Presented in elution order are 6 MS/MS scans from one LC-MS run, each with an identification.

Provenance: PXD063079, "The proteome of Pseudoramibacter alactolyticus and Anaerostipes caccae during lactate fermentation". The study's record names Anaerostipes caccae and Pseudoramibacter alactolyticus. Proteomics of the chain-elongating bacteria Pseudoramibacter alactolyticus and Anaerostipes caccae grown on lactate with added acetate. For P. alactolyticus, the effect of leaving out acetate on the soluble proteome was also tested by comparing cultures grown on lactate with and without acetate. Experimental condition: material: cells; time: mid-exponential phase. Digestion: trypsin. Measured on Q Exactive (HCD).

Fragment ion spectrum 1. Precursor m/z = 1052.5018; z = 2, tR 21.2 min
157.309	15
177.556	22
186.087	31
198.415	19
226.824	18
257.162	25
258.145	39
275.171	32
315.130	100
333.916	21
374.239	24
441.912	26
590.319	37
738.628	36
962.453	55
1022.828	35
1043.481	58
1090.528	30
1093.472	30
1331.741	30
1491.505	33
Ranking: {"ANELNDDQLKDQESEVQK via the M+1 peak": "probable, 90%"}
Calculated mass: 2101.9764 Da; Taxon: Anaerostipes caccae
Matched peaks:
| m/z | ion |
|---|---|
| 275.171 | y2 +QK |
| 374.239 | y3 +V |
| 590.319 | y5 +SE |
| 962.453 | y8 +DQE |
| 1090.528 | y9 +K |
| 186.087 | b2 +AN |
| 315.130 | b3 +E |
| 257.162 | y2-H2O |
| 258.145 | y2-NH3 |
| 1043.481 | prec-NH3^2+ |

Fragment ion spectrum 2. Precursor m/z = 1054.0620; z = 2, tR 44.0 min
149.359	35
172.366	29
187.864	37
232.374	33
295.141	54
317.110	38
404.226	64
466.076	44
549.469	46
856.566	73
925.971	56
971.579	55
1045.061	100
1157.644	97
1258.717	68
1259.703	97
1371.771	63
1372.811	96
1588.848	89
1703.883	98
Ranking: {"GAKFDTDLTADDLKEVIVR via the M+1 peak": "probable, 90%"}
Calculated mass: 2105.1004 Da; Taxon: Anaerostipes caccae
Matched peaks:
| m/z | ion |
|---|---|
| 856.566 | y7 |
| 971.579 | y8 +D |
| 1157.644 | y10 +AD |
| 1371.771 | y12 +LT |
| 404.226 | b4 |

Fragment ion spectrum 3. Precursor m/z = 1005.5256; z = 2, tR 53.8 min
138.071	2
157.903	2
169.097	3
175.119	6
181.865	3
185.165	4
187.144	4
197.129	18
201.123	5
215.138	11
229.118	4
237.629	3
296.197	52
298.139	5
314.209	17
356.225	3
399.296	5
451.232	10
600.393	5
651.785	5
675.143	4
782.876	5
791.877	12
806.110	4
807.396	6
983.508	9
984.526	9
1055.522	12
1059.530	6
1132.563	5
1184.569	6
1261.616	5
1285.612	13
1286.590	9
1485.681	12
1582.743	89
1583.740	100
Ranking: {"LTVIPAETETFQIDFER via the M+1 peak": "probable, 90%"}
Calculated mass: 2008.0153 Da; Taxon: Anaerostipes caccae
Matched peaks:
| m/z | ion |
|---|---|
| 175.119 | y1 +R |
| 451.232 | y3 +FE |
| 807.396 | y6 +QID |
| 1055.522 | y8 +TF |
| 1184.569 | y9 +E |
| 1285.612 | y10 +T |
| 1485.681 | y12 +AE |
| 1582.743 | y13 +P |
| 791.877 | y13^2+ |
| 215.138 | b2 +LT |
| 314.209 | b3 +V |
| 782.876 | y13-H2O^2+ |
| 197.129 | b2-H2O |
| 296.197 | b3-H2O |
| 187.144 | a2 |
| 169.097 | internal PA |
| 201.123 | internal TV |
| 229.118 | internal ID |
| 298.139 | internal PAE |
| 1583.740 | y13 13C |

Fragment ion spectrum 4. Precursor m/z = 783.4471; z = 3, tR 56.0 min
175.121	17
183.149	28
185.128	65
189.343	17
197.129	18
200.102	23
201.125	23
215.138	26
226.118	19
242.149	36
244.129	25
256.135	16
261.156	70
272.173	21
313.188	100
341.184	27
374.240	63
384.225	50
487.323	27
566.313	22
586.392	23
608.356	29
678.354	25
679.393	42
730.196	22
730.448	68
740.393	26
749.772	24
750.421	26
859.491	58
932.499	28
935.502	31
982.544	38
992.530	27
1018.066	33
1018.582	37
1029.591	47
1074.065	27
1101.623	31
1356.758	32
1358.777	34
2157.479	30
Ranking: {"ALQAPLFHIAANAGLEGSVIINK via the M+1 peak": "confident, 99%"}
Calculated mass: 2346.3060 Da; Taxon: Anaerostipes caccae
Matched peaks:
| m/z | ion |
|---|---|
| 261.156 | y2 +NK |
| 374.240 | y3 +I |
| 487.323 | y4 +I |
| 586.392 | y5 +V |
| 730.448 | y7 +GS |
| 859.491 | y8 +E |
| 1029.591 | y10 +GL |
| 1356.758 | y14 |
| 982.544 | y19^2+ |
| 1018.066 | y20^2+ +A |
| 185.128 | b2 +AL |
| 313.188 | b3 +Q |
| 384.225 | b4 +A |
| 244.129 | y2-NH3 |
| 200.102 | internal QA |
| 242.149 | internal LQ |
| 608.356 | internal PLFHI |
| 679.393 | internal PLFHIA |

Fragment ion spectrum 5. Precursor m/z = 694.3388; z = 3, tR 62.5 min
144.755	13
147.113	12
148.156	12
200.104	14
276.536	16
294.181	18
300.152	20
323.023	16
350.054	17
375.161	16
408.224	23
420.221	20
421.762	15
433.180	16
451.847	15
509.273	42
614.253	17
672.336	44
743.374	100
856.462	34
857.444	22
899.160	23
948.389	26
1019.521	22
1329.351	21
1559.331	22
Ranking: {"AFEDGEIGEIYLAYTNFK via the M+1 peak": "confident, 99%"}
Calculated mass: 2078.9837 Da; Taxon: Anaerostipes caccae
Matched peaks:
| m/z | ion |
|---|---|
| 147.113 | y1 +K |
| 294.181 | y2 +F |
| 408.224 | y3 +N |
| 509.273 | y4 +T |
| 672.336 | y5 +Y |
| 743.374 | y6 +A |
| 856.462 | y7 +L |
| 1019.521 | y8 +Y |
| 948.389 | b9 |
| 420.221 | y7-NH3^2+ |

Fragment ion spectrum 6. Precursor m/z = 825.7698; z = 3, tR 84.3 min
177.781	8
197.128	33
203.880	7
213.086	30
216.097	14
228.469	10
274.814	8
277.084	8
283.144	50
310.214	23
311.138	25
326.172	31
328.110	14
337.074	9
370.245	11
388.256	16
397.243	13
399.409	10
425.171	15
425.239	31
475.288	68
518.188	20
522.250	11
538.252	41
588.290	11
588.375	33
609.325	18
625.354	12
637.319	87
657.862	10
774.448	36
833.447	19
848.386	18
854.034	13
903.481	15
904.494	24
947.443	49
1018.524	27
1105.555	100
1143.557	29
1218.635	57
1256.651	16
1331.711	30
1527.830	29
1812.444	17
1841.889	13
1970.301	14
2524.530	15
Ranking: {"YFPDPDLVPVIISDEWISQIK via the M+1 peak": "confident, 99%"}
Calculated mass: 2473.2781 Da; Taxon: Anaerostipes caccae
Matched peaks:
| m/z | ion |
|---|---|
| 388.256 | y3 +QIK |
| 475.288 | y4 +S |
| 588.375 | y5 +I |
| 774.448 | y6 +W |
| 903.481 | y7 +E |
| 1018.524 | y8 +D |
| 1105.555 | y9 +S |
| 1218.635 | y10 +I |
| 1331.711 | y11 +I |
| 1527.830 | y13 +PV |
| 311.138 | b2 +YF |
| 848.386 | b7 |
| 947.443 | b8 +V |
| 1143.557 | b10 +PV |
| 1256.651 | b11 +I |
| 370.245 | y3-H2O |
| 657.862 | y11-NH3^2+ |
| 283.144 | a2 |
| 197.128 | internal VP |
| 213.086 | internal PD |
| 216.097 | internal SQ |
| 310.214 | internal LVP |
| 326.172 | internal PDL |
| 425.239 | internal PDLV |
| 518.188 | internal SDEW |
| 538.252 | internal PDPDL |
| 625.354 | internal PVIISD |
| 637.319 | internal PDPDLV |